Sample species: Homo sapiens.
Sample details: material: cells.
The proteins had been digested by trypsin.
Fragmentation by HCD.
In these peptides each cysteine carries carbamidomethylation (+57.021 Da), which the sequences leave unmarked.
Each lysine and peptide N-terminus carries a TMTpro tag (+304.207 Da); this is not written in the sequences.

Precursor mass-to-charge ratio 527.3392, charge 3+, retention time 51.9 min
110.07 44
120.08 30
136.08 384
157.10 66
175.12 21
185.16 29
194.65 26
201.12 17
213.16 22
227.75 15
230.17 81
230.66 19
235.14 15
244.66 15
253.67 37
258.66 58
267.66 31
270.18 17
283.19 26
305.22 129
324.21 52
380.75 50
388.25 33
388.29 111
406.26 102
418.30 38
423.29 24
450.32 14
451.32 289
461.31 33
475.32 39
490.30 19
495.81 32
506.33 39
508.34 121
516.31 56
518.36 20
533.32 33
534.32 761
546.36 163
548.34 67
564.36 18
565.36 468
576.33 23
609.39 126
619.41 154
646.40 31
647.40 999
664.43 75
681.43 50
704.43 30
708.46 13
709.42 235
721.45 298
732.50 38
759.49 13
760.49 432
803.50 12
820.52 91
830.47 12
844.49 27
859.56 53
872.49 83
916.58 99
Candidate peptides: {"TQILVGVNK": 0.99}
Mods: only the fixed ones; Elemental formula: C59[13C]14H128N14[15N]4O19; Precursor error: +0.2 ppm; Matched intensity: 67%; Cleavages seen: 8 of 8; Protein match: Cholinesterase (BCHE, P06276); Order not fixed by the main ion series: none
Matched peaks:
157.10	internal VG
185.16	internal LV-CO
213.16	internal LV
270.18	internal LVG
283.19	y(2)^2
305.22	tag ion
324.21	y(3)-NH3^2
406.26	b(1)
451.32	y(1)
506.33	a(2)
516.31	b(2)-H2O
534.32	b(2)
548.34	y(2)-NH3
565.36	y(2)
619.41	a(3)
647.40	b(3)
664.43	y(3)
704.43	y(4)-NH3
721.45	y(4)
732.50	a(4)
760.49	b(4)
803.50	y(5)-NH3
820.52	y(5)
859.56	b(5)
916.58	b(6)